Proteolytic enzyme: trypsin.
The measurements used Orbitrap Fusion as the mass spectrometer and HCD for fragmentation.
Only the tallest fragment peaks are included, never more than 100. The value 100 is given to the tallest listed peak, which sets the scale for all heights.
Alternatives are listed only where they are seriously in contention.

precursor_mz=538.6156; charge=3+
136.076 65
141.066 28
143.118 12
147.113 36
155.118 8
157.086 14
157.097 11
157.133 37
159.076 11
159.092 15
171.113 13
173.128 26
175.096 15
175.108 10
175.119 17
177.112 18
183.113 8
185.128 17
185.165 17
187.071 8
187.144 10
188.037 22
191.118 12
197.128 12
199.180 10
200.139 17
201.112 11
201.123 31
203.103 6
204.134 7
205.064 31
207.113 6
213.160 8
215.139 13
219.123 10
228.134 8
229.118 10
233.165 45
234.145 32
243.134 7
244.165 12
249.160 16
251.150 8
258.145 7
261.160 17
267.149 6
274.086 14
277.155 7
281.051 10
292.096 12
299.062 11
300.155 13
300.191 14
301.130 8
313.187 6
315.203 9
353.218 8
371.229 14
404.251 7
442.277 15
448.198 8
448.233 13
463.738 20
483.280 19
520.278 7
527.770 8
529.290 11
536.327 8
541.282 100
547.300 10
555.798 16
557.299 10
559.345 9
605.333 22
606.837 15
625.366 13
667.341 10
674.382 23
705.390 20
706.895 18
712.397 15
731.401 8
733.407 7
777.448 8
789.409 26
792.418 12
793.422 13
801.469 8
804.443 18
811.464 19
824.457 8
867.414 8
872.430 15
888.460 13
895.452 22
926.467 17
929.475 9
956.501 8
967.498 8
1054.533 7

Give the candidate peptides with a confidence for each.
  GM(+15.99)SLVALHN(+0.98)GGGVGISK - 99%

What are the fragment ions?
- y1, 147.113
- y2, 234.145
- y4, 404.251
- y8, 674.382
- y9, 789.409
- y10, 926.467
- y10++, 463.738
- y11++, 520.278
- y12++, 555.798
- y13++, 605.333
- y15++, 705.390
- b2, 205.064
- b3, 292.096
- b2-CH4SO, 141.066
- b3-H2O, 274.086

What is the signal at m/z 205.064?
The peak at m/z 205.064 is b2: the first 2 residues (GM), charge 1+.

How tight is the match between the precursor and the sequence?
That is an error of +0.4 ppm, since the calculated m/z is 538.6154.

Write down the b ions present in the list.
b2 and b3.